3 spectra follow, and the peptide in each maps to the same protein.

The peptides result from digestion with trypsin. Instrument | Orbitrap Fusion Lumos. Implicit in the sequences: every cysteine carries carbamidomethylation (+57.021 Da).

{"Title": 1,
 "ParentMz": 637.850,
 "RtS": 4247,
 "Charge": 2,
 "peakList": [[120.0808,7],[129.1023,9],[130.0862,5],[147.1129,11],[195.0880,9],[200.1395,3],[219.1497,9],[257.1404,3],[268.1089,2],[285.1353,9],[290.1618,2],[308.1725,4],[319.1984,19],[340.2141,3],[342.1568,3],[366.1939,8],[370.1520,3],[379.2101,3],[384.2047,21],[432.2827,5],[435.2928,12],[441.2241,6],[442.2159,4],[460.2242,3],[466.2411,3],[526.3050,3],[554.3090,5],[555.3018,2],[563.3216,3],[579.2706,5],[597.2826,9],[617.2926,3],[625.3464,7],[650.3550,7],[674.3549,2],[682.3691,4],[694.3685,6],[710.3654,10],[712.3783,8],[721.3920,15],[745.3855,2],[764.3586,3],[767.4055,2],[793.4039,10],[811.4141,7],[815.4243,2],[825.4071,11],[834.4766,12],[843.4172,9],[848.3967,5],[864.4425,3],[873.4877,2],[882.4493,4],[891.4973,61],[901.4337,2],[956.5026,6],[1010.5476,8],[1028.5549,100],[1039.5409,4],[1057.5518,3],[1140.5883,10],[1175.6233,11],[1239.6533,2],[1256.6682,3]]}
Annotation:
147.1129  y1+ +K
319.1984  y3+ +TA
432.2827  y4+ +I
563.3216  y5+ +M
650.3550  y6+ +S
721.3920  y7+ +A
834.4766  y8+ +L
891.4973  y9+ +G
1028.5549  y10+ +H
1175.6233  y11+ +F
384.2047  b3+ +VFH
441.2241  b4+ +G
554.3090  b5+ +L
625.3464  b6+ +A
712.3783  b7+ +S
843.4172  b8+ +M
956.5026  b9+ +I
1057.5518  b10+ +T
129.1023  y1-H2O+
130.0862  y1-NH3+
200.1395  y2-H2O+
873.4877  y9-H2O+
1010.5476  y10-H2O+
366.1939  b3-H2O+
694.3685  b7-H2O+
825.4071  b8-H2O+
1039.5409  b10-H2O+
219.1497  a2+
815.4243  a8+
195.0880  int(HG)
257.1404  int(FH-CO)
285.1353  int(FH)
308.1725  int(HGL)
342.1568  int(FHG)
379.2101  int(HGLA)
120.0808  imm(F)
First choice: VFHGLASMITAK - confident

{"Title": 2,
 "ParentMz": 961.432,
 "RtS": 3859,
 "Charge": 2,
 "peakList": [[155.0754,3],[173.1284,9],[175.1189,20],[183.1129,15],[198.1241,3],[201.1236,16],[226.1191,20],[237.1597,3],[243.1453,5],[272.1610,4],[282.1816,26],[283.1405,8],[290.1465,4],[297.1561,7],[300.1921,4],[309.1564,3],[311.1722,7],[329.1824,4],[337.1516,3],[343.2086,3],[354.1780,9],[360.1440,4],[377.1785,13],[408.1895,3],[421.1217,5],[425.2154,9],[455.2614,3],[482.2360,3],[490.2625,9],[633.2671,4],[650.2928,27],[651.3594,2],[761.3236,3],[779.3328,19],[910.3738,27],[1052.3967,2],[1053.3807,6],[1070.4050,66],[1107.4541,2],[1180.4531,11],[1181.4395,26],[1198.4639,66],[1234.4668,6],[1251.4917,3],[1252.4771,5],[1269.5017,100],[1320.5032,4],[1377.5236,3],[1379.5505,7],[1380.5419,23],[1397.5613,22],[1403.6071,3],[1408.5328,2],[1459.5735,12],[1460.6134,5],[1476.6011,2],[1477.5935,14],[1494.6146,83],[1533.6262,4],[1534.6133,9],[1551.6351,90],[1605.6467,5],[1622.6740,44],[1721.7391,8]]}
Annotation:
175.1189  y1+ +R
290.1465  y2+ +D
377.1785  y3+ +S
490.2625  y4+ +L
650.2928  y5+ +C
779.3328  y6+ +E
910.3738  y7+ +M
1070.4050  y8+ +C
1198.4639  y9+ +Q
1269.5017  y10+ +A
1397.5613  y11+ +Q
1494.6146  y12+ +P
1551.6351  y13+ +G
1622.6740  y14+ +A
1721.7391  y15+ +V
201.1236  b2+ +VT
300.1921  b3+ +V
633.2671  y5-NH3+
761.3236  y6-H2O+
1052.3967  y8-H2O+
1053.3807  y8-NH3+
1180.4531  y9-H2O+
1181.4395  y9-NH3+
1251.4917  y10-H2O+
1252.4771  y10-NH3+
1379.5505  y11-H2O+
1380.5419  y11-NH3+
1476.6011  y12-H2O+
1477.5935  y12-NH3+
1533.6262  y13-H2O+
1534.6133  y13-NH3+
1605.6467  y14-NH3+
183.1129  b2-H2O+
282.1816  b3-H2O+
173.1284  a2+
198.1241  int(PQ-CO)
226.1191  int(PQ)
272.1610  int(TVA)
283.1405  int(GPQ)
297.1561  int(PQA)
329.1824  int(TVAG)
354.1780  int(AGPQ)
421.1217  int(CME)
425.2154  int(PQAQ)
First choice: VTVAGPQAQCMECLSDR - confident

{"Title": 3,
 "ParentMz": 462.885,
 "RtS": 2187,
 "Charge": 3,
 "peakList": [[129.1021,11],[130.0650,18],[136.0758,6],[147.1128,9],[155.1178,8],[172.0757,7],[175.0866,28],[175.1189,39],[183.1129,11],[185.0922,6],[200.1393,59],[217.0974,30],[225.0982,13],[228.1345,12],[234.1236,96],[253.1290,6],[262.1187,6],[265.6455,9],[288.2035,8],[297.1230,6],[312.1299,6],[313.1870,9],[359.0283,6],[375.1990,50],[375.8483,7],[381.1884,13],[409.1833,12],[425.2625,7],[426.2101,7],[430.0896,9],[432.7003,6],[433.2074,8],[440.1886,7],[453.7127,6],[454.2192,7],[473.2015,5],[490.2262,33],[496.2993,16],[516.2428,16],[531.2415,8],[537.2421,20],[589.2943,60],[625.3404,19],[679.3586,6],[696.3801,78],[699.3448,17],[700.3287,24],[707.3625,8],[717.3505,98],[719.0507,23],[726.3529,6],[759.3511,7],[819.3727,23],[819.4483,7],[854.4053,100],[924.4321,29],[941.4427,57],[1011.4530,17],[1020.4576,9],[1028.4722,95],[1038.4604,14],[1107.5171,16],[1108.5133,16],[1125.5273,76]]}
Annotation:
175.1189  y1+ +R
375.1990  y3+ +AE
490.2262  y4+ +D
589.2943  y5+ +V
717.3505  y6+ +Q
854.4053  y7+ +H
941.4427  y8+ +S
1028.4722  y9+ +S
1125.5273  y10+ +P
375.8483  y10+++
262.1187  b2+ +NF
473.2015  y4-NH3+
699.3448  y6-H2O+
700.3287  y6-NH3+
1011.4530  y9-NH3+
1107.5171  y10-H2O+
234.1236  a2+
185.0922  int(PS)
225.0982  int(SH)
312.1299  int(SSH)
409.1833  int(PSSH)
440.1886  int(SSHQ)
537.2421  int(PSSHQ)
1108.5133  y10-H2O+ iso1
First choice: NFPSSHQVDAER - confident
Probably co-isolated: NIAEAHLR, charge 2, m/z 462.26; its peaks: b2+ 228.1345, y2+ 288.2035, y3+ 425.2625, y4+ 496.2993, y5+ 625.3404, y6+ 696.3801

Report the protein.
Amine oxidase domain-containing protein (g.27989, A0A1B6H337, Cuerna arida).

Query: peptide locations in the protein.
NFPSSHQVDAER (230-241), VFHGLASMITAK (242-253), VTVAGPQAQCMECLSDR (425-441).

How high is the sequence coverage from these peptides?
Coverage: 41 of 562 residues, 7%.